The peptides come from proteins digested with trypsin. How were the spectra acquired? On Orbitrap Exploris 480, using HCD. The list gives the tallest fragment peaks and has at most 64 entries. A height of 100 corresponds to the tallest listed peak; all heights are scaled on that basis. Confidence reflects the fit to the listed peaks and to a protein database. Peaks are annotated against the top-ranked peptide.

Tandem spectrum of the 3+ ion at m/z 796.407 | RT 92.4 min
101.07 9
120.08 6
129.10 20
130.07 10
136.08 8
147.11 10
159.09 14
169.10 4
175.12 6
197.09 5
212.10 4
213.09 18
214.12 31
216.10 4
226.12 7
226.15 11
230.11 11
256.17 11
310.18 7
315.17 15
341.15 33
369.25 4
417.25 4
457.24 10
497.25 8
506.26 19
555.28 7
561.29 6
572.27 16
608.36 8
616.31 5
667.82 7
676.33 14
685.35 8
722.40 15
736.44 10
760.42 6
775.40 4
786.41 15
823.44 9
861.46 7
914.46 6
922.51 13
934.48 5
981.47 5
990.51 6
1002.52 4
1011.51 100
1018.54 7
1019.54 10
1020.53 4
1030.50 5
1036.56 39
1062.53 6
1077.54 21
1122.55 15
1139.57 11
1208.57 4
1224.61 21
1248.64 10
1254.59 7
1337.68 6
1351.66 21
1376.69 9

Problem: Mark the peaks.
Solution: 101.07: imm(Q); 120.08: imm(F); 129.10: y1-H2O; 136.08: imm(Y); 147.11: y1; 159.09: imm(W); 197.09: b2-NH3; 212.10: internal NP; 213.09: internal PD; 214.12: b2; 216.10: internal NT; 226.12: internal QP; 226.15: internal PK; 230.11: internal QT; 310.18: y2; 315.17: b3; 341.15: internal PDQ; 457.24: y3; 497.25: y8-H2O 2+; 506.26: y8 2+; 555.28: internal PQTID; 561.29: y9-H2O 2+; 572.27: y4; 608.36: internal PKPVW; 616.31: b11-NH3 2+; 667.82: y11-NH3 2+; 676.33: y11 2+; 685.35: y5; 722.40: internal PKPVWN; 736.44: b7; 786.41: y6; 914.46: y7; 922.51: b8; 1011.51: y8; 1018.54: b9-H2O; 1019.54: b9-NH3; 1036.56: b9; 1122.55: y9-NH3; 1139.57: y9; 1248.64: b11; 1254.59: y10; 1351.66: y11; 1376.69: b12

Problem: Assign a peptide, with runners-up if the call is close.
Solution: VNTPKPVWNPDQPQTIDFYK
Certainty: secure
Alternatives: none found